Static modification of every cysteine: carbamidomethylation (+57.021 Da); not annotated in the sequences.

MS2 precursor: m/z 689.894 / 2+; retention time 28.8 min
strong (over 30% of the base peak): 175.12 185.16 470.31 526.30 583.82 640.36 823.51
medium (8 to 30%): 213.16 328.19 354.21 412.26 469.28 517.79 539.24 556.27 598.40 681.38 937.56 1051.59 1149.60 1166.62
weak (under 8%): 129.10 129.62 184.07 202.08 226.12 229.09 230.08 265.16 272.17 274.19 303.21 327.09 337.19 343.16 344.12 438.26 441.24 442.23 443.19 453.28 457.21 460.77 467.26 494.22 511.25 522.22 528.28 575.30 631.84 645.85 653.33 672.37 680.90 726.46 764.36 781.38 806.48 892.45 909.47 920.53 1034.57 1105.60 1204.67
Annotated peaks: y(1)+ at 175.12, a(2)+ at 185.16, DN-CO internal at 202.08, b(2)+ at 213.16, PQ internal at 226.12, NN internal at 229.09, DN internal at 230.08, y(2)+ at 274.19, b(3)+ at 328.19, LDN internal at 343.16, DNN internal at 344.12, PQK internal at 354.21, y(7)++ at 412.26, b(4)+ at 442.23, y(4)-NH3+ at 453.28, LDNN internal at 457.21, y(8)-NH3++ at 460.77, y(8)++ at 469.28, y(4)+ at 470.31, y(9)-NH3++ at 517.79, y(9)++ at 526.30, a(5)+ at 528.28, b(5)-NH3+ at 539.24, b(5)+ at 556.27, y(10)-NH3++ at 575.30, y(10)++ at 583.82, y(5)+ at 598.40, y(11)-NH3++ at 631.84, y(11)++ at 640.36, b(6)+ at 653.33, parent-NH3++ at 681.38, y(6)+ at 726.46, b(7)-NH3+ at 764.36, b(7)+ at 781.38, y(7)-NH3+ at 806.48, y(7)+ at 823.51, b(8)-NH3+ at 892.45, b(8)+ at 909.47, y(8)-NH3+ at 920.53, y(8)+ at 937.56, y(9)-NH3+ at 1034.57, y(9)+ at 1051.59, b(10)+ at 1105.60, y(10)-NH3+ at 1149.60, y(10)+ at 1166.62, b(11)+ at 1204.67
Peptide call: VLDNNPQKPVVR
Assignment confidence: very high
Theoretical neutral mass: 1377.7728 Da | Intensity explained: 91% | From protein: Alpha-1,4 glucan phosphorylase (AXG93_1335s1250, A0A176W7D3) | Protein positions: 440-451

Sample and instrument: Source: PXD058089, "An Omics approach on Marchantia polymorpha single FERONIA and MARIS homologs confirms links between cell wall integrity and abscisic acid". Derived from Marchantia polymorpha. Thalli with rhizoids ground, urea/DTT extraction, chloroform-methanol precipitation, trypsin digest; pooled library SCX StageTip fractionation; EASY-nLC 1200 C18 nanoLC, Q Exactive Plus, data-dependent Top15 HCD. The peptides result from digestion with trypsin. Note that the data were acquired on Q Exactive Plus with HCD fragmentation.